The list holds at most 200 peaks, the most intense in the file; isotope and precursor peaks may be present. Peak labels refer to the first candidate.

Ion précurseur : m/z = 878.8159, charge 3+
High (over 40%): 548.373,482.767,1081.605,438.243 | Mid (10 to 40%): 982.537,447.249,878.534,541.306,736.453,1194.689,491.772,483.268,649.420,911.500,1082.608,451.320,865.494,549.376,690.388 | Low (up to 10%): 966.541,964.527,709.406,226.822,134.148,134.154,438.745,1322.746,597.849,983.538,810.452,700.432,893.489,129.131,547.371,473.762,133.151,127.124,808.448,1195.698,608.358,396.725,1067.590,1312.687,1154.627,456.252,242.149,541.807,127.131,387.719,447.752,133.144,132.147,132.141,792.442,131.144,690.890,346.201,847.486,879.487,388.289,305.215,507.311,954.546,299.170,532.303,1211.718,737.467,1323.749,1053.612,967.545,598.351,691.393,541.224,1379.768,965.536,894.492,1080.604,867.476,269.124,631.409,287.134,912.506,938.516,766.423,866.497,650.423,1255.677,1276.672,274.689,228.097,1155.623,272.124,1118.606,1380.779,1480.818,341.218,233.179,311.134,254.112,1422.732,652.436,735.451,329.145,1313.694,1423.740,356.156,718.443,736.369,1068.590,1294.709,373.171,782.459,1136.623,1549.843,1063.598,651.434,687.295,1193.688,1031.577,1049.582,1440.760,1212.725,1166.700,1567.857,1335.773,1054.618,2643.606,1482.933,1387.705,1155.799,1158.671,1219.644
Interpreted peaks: y1 +K[TMTpro] = 451.320, y2 +P = 548.373, y2²⁺ = 274.689, y3 +T = 649.420, y4 +S = 736.453, y5 +E = 865.494, y6 +T = 966.541, y7 +T = 1067.590, y8 +S = 1154.627, y9 +T = 1255.677, y10 +G = 1312.687, y11 +Q = 1440.760, b2 +[TMTpro]-TT = 507.311, b3 +T = 608.358, b4 +T = 709.406, b5 +T = 810.452, b6 +T = 911.500, b7 +A = 982.537, b8 +V = 1081.605, b9 +L = 1194.689, b10 +Q = 1322.746, b11 +G = 1379.768, b12 +T = 1480.818, b13 +S = 1567.857, y3-H2O = 631.409, y4-H2O = 718.443, y5-H2O = 847.486, y7-H2O = 1049.582, y11-H2O = 1422.732, b5-H2O = 792.442, b6-H2O = 893.489, b7-H2O = 964.527, b8-H2O = 1063.598, b13-H2O = 1549.843, a5 = 782.459, a7 = 954.546, a8 = 1053.612, a9 = 1166.700, int LQ = 242.149, int QGT-H2O = 269.124, int QGT = 287.134, int LQG = 299.170, int VLQ = 341.218, whole tag = 305.215, reporter = 127.124, reporter = 127.131, reporter = 129.131, reporter = 131.144, reporter = 132.141, reporter = 132.147, reporter = 133.144, reporter = 133.151, reporter = 134.148, reporter = 134.154, y2 13C = 549.376, y3 13C = 650.423, y5 13C = 866.497, b6-H2O 13C = 894.492, b6 13C = 912.506, b7-H2O 13C = 965.536, y6 13C = 967.545, b7 13C = 983.538, a8 13C = 1054.618, y7 13C = 1068.590, b8 13C = 1082.608, y8 13C = 1155.623, b9 13C = 1195.698, y10 13C = 1313.694, b10 13C = 1323.749, b11 13C = 1380.779, y11-H2O 13C = 1423.740
Putative peptide: [TMTpro]-TTTTTTAVLQGTSTTESTPK[TMTpro] [very high, 99%]
Mods: a TMTpro tag on the N-terminus and a TMTpro tag on K20
Formula: C99[13C]14H194N24[15N]4O42
Calculated mass: 2633.4257 Da
Intensity explained: 58%
Bonds covered: 18 of 19
Protein match: Porin (Bd0574, Q6MQA4)
Position in protein: 21-40
Neutral mass: 2633.426 Da
Order not shown by the fragments: T1-T2

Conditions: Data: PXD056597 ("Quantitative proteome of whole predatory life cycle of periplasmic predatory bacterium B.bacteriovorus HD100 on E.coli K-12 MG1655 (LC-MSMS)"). Species: Bdellovibrio bacteriovorus HD100. Experimental condition: strain: HD100 and K-12 MG1655; material: cell pellet; genotype: wild type; medium: Ca/HEPES buffer. Proteolysis was carried out with trypsin. Instrument | Orbitrap Fusion Lumos.